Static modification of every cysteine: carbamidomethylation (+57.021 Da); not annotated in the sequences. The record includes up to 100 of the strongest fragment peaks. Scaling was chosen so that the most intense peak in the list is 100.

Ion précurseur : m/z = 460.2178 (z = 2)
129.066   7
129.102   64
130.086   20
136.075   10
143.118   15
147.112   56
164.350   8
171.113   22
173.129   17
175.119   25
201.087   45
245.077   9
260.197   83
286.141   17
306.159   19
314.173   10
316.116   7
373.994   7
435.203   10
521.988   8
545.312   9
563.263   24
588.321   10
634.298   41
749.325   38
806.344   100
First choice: LGDAQEMR - 99%
Modifications: none | Molecular formula: C36H62N12O14S | Mass error: -2.0 ppm | Backbone bonds with an ion: 7 of 7 | Precursor neutral mass: 918.421 Da
Fragment annotation:
806.344 y7
634.298 y5
749.325 y6
175.119 y1
563.263 y4
171.113 b2
306.159 y2
286.141 b3
143.118 a2
435.203 y3

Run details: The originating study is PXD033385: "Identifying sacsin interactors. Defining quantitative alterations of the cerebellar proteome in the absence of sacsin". Species listed for the study: Homo sapiens and Mus musculus. Conditions of this sample: strain: C57BL/6; material: cerebellum; genotype: Sacs knockout; extract: whole tissue lysate (8 M urea); method: Orbitrap Exploris 480. The protease used was trypsin. Fragmentation = HCD.